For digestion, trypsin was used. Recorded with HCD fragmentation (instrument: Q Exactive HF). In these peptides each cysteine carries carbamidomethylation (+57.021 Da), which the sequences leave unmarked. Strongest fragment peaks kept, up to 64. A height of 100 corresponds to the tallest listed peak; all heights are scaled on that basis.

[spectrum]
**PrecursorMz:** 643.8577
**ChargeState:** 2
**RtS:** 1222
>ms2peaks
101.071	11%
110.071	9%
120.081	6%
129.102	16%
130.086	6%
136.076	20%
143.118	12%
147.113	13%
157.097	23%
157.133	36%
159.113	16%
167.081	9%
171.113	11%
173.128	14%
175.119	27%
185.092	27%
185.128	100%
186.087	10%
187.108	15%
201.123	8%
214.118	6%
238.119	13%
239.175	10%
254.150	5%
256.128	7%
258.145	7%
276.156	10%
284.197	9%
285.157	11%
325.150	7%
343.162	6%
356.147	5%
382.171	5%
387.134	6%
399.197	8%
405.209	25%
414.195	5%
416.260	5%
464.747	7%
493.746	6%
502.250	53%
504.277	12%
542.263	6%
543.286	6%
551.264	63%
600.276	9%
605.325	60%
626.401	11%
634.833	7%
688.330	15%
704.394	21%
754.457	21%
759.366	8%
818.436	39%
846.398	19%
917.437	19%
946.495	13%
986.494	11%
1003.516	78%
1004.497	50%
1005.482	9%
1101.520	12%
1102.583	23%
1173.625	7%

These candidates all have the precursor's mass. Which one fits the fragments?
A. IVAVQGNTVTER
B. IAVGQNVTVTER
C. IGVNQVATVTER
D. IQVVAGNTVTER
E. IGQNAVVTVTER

B, that is, IAVGQNVTVTER.

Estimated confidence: 99%
Fragment annotation:
- b2, 185.128
- y9, 1003.516
- y5, 605.325
- y7, 818.436
- a2, 157.133
- y1, 175.119
- y3, 405.209
- y10, 1102.583
- internal VG, 157.097
- y6, 704.394
- internal VG-28, 129.102
- internal VT-28, 173.128
- y8, 946.495
- y4, 504.277
- internal AV-28, 143.118
- y9-17, 986.494
- internal AV, 171.113
- imm(Q), 101.071
- internal VGQ, 285.157
- internal GQ, 186.087
- b3, 284.197
- internal VGQN, 399.197
- internal VT, 201.123
- y11, 1173.625
- y8-18^2, 464.747
- internal NV, 214.118
- y10-17^2, 543.286
- y9-17^2, 493.746